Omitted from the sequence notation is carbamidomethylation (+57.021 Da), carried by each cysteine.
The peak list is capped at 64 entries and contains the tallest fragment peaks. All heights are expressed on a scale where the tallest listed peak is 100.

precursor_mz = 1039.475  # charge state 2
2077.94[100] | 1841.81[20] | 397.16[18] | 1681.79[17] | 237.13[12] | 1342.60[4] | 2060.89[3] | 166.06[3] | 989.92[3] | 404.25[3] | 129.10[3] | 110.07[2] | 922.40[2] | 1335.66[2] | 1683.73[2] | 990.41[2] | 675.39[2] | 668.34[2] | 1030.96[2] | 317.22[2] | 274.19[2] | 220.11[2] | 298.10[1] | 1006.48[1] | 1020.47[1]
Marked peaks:
y(3)	317.22
y(4)	404.25
y(7)	675.39
y(16)	1681.79
y(17)	1841.81
y(18)^2	989.92
b(2)	237.13
b(3)	397.16
y(1)-H2O	129.10
precursor-NH3^2	1030.96
precursor	2077.94
H immonium	110.07
Sequence: VHCPNQGCESAYGTLSGLK (prob. 90%)
Modifications: only the fixed ones
Formula: C86H136N26O30S2
Monoisotopic mass: 2076.9357 Da
Share of listed intensity explained: 87%
From protein: Zinc finger protein 512 (ZNF512, A0A8V0Y7S3)
Species: Gallus gallus
Neutral mass: 2076.935 Da
Stretches of unproven order: P4-Y12, G13-L15, G17-K19

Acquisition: Sample species: Gallus gallus. Recorded for this sample: material: mitotic chromosome scaffold; silac mix: SMC2 on versus SMC2 off. Digestion: trypsin. Acquisition was done on LTQ Orbitrap Velos.